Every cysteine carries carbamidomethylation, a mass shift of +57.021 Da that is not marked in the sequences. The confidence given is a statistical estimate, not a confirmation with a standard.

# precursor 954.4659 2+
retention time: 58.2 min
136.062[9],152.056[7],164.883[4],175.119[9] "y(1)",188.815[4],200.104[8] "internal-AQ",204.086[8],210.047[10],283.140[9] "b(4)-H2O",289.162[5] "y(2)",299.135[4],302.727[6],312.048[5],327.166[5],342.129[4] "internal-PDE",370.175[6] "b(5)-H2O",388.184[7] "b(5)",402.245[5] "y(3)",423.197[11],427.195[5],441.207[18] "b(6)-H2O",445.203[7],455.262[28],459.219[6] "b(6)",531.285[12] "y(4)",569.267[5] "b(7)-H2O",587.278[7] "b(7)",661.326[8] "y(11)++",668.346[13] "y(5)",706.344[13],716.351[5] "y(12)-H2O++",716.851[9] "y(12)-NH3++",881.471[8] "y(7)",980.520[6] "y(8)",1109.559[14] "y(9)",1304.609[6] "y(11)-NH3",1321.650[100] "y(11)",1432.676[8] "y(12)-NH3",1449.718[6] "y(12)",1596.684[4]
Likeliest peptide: AATGSAQPDEVNVHELNR
Match confidence: confident, 99%
Formula: C78H126N26O30 | Monoisotopic mass: 1906.9133 Da | Matched intensity: 69% | Backbone bonds with an ion: 11 of 17 | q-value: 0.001 | Neutral mass: 1906.917 Da | Order taken from the database: A1-S5, P8-D9, N12-V13

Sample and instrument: Organisms in this study: Caenorhabditis elegans and Homo sapiens. Enzyme used for proteolysis: trypsin. The mass spectrometer used was Q Exactive HF, with HCD as the fragmentation method.